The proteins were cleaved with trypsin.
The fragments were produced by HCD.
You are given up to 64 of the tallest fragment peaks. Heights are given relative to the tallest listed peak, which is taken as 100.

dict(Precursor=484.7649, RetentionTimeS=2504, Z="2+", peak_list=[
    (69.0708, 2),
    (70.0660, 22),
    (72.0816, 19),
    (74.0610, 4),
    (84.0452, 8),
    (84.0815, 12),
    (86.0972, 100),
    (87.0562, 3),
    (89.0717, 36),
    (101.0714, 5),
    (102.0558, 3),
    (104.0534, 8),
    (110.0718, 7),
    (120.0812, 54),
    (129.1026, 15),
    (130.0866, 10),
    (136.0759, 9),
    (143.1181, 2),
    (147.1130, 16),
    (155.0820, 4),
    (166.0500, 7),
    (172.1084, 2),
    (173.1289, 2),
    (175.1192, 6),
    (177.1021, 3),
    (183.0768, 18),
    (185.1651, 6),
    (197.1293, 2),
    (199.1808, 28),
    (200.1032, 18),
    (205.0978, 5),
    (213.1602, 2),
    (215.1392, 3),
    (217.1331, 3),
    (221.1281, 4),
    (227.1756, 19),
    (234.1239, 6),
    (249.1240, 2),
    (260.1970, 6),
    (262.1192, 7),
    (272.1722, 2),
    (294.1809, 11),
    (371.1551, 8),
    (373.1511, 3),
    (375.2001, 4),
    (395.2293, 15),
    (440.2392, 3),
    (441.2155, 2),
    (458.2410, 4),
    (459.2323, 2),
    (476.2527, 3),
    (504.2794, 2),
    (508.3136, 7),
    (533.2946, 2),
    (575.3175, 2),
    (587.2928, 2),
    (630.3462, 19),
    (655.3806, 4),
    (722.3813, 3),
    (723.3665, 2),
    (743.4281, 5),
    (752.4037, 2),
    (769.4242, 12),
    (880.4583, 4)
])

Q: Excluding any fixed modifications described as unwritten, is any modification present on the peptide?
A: No modification to report.

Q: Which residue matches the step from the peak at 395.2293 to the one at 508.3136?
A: Subtraction gives 113.0843, which matches the residue mass of leucine or isoleucine (L/I) (113.0841).

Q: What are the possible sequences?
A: AQNFLTFK (confidence 99%)

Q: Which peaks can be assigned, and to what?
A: 74.06 (imm. T), 84.05 (imm. Q-NH3), 84.08 (imm. K-NH3), 86.10 (imm. L/I), 87.06 (imm. N), 101.07 (imm. Q), 120.08 (imm. F), 129.10 (y1-H2O), 130.09 (y1-NH3), 147.11 (y1), 172.11 (a2), 183.08 (b2-NH3), 197.13 (int. LT-H2O), 200.10 (b2), 215.14 (int. LT), 221.13 (int. TF-CO), 234.12 (int. NF-CO), 249.12 (int. TF), 262.12 (int. NF), 294.18 (y2), 375.20 (int. NFL), 395.23 (y3), 440.24 (y7-H2O++), 476.25 (p-NH3++), 508.31 (y4), 655.38 (y5), 752.40 (y6-NH3), 769.42 (y6), 880.46 (y7-NH3)

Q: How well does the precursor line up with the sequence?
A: +2.6 ppm, based on a calculated m/z of 484.7636.

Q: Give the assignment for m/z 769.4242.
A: m/z 769.4242 is identified as y6, representing the last 6 residues (NFLTFK), charge 1+.